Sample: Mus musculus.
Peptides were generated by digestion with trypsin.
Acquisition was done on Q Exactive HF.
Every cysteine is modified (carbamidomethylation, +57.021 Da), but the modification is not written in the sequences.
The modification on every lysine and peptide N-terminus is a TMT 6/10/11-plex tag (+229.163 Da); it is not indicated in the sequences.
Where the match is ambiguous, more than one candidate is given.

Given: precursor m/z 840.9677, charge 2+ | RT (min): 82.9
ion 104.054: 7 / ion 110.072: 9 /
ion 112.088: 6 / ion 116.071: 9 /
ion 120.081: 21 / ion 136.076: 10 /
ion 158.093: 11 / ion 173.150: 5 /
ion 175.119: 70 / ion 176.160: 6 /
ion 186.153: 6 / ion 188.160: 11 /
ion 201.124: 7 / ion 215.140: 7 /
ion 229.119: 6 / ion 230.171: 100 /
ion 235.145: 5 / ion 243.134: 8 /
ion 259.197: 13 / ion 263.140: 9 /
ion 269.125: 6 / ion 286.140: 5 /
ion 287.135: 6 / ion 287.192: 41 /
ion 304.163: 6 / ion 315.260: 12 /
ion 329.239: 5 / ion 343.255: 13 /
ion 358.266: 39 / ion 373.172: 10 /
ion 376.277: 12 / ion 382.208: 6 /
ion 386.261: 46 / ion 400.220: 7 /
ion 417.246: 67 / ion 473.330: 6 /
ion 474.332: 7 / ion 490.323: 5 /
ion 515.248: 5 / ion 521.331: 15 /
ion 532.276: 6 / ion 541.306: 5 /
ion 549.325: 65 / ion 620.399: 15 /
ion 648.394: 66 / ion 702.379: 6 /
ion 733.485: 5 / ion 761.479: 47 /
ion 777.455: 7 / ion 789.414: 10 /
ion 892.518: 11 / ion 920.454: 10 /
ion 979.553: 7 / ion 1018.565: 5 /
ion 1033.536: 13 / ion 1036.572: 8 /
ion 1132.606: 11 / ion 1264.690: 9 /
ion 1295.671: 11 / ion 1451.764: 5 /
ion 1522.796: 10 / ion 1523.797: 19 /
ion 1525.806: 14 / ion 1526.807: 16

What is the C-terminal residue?
Arginine, symbol R.

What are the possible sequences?
GVYVLMSGLDLER
How sure: near certain

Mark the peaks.
104.054 immonium M; 112.088 immonium R-NH3; 136.076 immonium Y; 158.093 y1-NH3; 175.119 y1; 201.124 int LD-CO; 215.140 int LE-CO; 229.119 int LD; 230.171 whole tag; 235.145 int VY-CO; 243.134 int LE; 259.197 a1; 263.140 int VY; 286.140 int GLD; 287.135 y2-NH3; 287.192 b1; 304.163 y2; 358.266 a2; 373.172 int SGLD; 386.261 b2; 400.220 y3-NH3; 417.246 y3; 515.248 y4-NH3; 521.331 a3; 532.276 y4; 549.325 b3; 620.399 a4; 648.394 b4; 702.379 y6; 733.485 a5; 761.479 b5; 789.414 y7; 892.518 b6; 920.454 y8; 979.553 b7; 1018.565 b8-H2O; 1033.536 y9; 1036.572 b8; 1132.606 y10; 1264.690 b10; 1295.671 y11

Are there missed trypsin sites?
No missed cleavages.

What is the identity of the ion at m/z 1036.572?
The ion observed at m/z 1036.572 is b8. It represents the first 8 residues (GVYVLMSG), charge 1+.

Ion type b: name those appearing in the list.
b1, b2, b3, b4, b5, b6, b7, b8 and b10.